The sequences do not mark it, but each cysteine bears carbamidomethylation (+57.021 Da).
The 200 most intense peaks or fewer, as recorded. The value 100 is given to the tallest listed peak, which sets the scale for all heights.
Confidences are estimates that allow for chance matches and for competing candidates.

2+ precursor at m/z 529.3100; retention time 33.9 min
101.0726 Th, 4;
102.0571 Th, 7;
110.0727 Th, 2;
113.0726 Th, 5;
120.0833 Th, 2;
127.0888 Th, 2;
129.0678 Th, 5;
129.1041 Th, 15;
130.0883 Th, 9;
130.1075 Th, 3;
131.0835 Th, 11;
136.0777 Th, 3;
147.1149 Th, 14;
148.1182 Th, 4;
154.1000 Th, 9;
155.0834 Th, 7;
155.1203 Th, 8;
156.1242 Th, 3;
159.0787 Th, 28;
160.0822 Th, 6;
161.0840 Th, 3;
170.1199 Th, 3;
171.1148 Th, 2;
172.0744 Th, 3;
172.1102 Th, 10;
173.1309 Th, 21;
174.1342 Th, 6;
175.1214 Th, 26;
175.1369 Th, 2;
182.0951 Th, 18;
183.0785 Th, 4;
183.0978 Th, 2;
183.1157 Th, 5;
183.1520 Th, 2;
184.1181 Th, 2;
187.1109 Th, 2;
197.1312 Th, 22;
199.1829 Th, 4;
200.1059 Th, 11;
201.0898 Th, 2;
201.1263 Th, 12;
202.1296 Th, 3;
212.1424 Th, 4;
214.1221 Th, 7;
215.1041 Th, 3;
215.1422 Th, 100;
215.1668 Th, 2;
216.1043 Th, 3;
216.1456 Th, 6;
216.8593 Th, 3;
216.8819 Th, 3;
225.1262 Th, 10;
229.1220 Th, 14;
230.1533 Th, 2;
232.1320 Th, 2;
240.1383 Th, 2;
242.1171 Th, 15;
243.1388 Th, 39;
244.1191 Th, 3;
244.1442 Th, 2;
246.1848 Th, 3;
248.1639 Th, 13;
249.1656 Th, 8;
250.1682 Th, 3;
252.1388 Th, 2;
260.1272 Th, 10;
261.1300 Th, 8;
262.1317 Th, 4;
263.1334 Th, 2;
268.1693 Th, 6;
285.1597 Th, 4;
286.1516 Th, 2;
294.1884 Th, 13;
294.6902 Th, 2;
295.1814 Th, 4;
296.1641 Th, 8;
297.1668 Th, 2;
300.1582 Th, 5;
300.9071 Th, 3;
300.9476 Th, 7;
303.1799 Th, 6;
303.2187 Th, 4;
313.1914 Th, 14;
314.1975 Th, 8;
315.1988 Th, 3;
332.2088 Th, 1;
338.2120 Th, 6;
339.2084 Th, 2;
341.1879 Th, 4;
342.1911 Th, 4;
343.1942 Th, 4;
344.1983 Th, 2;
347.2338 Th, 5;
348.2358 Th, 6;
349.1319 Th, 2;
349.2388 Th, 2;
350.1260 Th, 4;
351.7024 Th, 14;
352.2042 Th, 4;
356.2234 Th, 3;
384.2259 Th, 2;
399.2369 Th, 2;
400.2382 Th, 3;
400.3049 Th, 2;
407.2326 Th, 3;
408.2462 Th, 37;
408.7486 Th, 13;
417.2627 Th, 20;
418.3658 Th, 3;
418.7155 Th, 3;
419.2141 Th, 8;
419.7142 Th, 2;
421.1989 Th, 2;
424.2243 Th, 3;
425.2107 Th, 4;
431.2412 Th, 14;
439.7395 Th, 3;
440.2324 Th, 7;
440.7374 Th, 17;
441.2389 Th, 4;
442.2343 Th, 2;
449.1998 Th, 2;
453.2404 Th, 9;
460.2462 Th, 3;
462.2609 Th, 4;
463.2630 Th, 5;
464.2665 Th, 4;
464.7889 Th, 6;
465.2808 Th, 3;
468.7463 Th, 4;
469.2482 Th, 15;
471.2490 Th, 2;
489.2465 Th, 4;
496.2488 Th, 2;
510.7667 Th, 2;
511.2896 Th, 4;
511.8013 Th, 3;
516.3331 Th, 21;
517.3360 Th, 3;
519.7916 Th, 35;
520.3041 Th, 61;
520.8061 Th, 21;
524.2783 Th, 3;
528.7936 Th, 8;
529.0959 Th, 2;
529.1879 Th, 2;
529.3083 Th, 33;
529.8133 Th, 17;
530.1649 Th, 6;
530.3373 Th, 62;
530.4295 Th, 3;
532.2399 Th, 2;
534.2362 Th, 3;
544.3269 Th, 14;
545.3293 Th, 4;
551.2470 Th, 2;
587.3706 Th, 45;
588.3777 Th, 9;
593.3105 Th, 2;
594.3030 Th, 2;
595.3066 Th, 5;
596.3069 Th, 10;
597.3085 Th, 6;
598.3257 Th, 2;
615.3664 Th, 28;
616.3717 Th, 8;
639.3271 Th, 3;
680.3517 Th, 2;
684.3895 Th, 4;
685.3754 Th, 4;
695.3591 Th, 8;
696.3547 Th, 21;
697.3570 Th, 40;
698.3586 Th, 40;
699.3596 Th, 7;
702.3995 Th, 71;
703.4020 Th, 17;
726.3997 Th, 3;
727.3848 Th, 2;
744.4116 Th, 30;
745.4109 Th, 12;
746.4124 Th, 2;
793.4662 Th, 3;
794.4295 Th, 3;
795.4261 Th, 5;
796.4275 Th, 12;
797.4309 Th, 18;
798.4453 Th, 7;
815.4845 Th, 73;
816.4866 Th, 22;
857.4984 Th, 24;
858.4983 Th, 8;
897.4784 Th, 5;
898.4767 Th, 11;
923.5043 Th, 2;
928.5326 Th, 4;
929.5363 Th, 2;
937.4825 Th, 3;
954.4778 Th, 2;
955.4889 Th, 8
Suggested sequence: EILDAVNKR
Conf.: 99%
Also possible: none
Molecular formula: C45H80N14O15; Calculated mass: 1056.5928 Da; Precursor mass error: +12.0 ppm; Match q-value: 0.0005; From protein: 3-deoxy-D-arabino-heptulosonate 7-phosphate synthase chorismate mutase-isozyme 3 (aroX, A0A1D2KA86); Residues: 19-27; Taxon: Brochothrix thermosphacta
Explained peaks: 102.0571: a1, 171.1148: int. AV, 175.1214: y1, 201.1263: int. LD-CO, 202.1296: int. LD-CO isotope, 214.1221: int. VN, 215.1422: a2, 216.1456: a2 isotope, 225.1262: b2-H2O, 229.1220: int. LD, 243.1388: b2, 244.1442: b2 isotope, 285.1597: int. AVN, 294.1884: y5^2+, 294.6902: y5^2+ isotope, 300.1582: int. LDA, 303.2187: y2, 338.2120: b3-H2O, 351.7024: y6^2+, 352.2042: y6^2+ isotope, 356.2234: b3, 399.2369: y7-H2O^2+, 400.2382: y3-NH3, 408.2462: y7^2+, 408.7486: y7^2+ isotope, 417.2627: y3, 453.2404: b4-H2O, 464.7889: y8^2+, 471.2490: b4, 516.3331: y4, 517.3360: y4 isotope, 520.3041: precursor-H2O^2+, 520.8061: precursor-H2O^2+ isotope, 524.2783: b5-H2O, 529.3083: precursor^2+, 529.8133: precursor^2+ isotope, 587.3706: y5, 588.3777: y5 isotope, 684.3895: y6-H2O, 685.3754: y6-NH3, 702.3995: y6, 703.4020: y6 isotope, 815.4845: y7, 816.4866: y7 isotope
Apparently also in the isolation window: QAIEALQQR, charge 2, m/z 528.80; its peaks: 200.1059: b2, 303.1799: y2, 313.1914: b3, 431.2412: y3, 442.2343: b4, 544.3269: y4, 615.3664: y5, 744.4116: y6, 857.4984: y7, 928.5326: y8

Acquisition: For digestion, trypsin was used. Fragment spectra were generated by HCD and measured on Q Exactive HF-X.